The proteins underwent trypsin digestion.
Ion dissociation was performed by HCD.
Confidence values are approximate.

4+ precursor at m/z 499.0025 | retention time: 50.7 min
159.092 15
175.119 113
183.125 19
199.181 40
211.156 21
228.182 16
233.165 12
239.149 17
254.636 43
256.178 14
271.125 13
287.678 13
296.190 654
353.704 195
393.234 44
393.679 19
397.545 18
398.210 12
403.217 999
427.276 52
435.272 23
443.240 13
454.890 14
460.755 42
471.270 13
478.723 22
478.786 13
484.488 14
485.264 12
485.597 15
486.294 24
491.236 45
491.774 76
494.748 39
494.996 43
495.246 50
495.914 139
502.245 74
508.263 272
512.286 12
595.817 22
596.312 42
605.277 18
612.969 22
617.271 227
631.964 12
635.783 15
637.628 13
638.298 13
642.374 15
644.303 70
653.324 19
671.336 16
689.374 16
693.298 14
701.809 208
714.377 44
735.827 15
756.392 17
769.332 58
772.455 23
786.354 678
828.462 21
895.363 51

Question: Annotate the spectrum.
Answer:
175.119  y1
296.190  y4++
353.704  y5++
460.755  y7++
403.217  y9+++
495.914  y11+++
612.969  y14+++
256.178  b2
393.234  b3
508.263  b4
254.636  b4++
786.354  b6
393.679  b6++
644.303  b10++
701.809  b11++
427.276  y3-NH3
287.678  y4-NH3++
689.374  y5-NH3
595.817  y9-NH3++
239.149  b2-NH3
491.236  b4-NH3
653.324  b5-H2O
769.332  b6-NH3
635.783  b10-NH3++
693.298  b11-NH3++
228.182  a2
494.748  p-NH3++++
502.245  DMRV internal
494.996  p-NH3++++ M+1
495.246  p-NH3++++ M+2

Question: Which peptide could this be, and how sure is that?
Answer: RVHDYDMRVDDFLRR, probability 99%

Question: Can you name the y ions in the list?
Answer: y1, y4, y5, y7, y9, y11 and y14.

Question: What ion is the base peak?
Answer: The peak at m/z 403.217 belongs to y9+++, i.e. the last 9 residues (MRVDDFLRR), charge 3+.

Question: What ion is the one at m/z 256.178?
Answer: That peak, m/z 256.178, is b2: the first 2 residues (RV), charge 1+.